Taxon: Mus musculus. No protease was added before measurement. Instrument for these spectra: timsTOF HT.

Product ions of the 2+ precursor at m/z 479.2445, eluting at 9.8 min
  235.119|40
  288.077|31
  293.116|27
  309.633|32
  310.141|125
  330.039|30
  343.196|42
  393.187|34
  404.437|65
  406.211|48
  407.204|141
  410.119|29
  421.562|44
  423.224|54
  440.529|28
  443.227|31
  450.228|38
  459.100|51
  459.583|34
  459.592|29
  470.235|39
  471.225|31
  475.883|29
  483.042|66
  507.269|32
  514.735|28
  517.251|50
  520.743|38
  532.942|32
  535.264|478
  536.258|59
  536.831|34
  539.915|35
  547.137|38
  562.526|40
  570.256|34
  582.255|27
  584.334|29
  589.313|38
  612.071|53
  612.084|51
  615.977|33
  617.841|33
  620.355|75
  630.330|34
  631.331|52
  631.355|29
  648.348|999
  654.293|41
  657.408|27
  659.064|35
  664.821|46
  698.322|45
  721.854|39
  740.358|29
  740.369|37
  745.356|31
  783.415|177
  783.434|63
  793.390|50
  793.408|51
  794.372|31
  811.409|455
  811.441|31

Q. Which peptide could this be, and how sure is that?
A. PHATQLYQ
Estimated confidence: very high

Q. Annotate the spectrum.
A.
235.119,b2
293.116,y2-NH3
310.141,y2
343.196,internal TQL
406.211,b7^2
407.204,b4
423.224,y3
470.235,p-H2O^2
507.269,a5
517.251,b5-H2O
535.264,b5
620.355,a6
630.330,b6-H2O
648.348,b6
783.415,a7
793.408,b7-H2O
811.409,b7

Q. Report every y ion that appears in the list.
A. y2 and y3.

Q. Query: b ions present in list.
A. b2, b4, b5, b6 and b7.